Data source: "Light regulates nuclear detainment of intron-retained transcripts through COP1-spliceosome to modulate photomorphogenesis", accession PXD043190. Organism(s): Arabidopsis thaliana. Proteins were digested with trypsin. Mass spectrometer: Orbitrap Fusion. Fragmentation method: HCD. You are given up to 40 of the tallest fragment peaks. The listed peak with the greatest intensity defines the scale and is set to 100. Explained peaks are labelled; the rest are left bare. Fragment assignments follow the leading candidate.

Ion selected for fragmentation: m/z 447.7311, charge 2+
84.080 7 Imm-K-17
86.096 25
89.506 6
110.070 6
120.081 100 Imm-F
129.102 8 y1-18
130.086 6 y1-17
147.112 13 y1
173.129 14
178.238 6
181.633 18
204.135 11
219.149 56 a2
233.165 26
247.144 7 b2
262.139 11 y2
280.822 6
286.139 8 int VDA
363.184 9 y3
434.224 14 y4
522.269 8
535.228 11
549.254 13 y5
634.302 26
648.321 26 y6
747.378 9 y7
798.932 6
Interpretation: FVVDATDK (0.99)
Modifications: none; Mass error: -2.0 ppm; Intensity explained: 63%; Backbone bonds with an ion: 7 of 7; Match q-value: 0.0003; Species: Arabidopsis thaliana; Order not fixed by the main ion series: none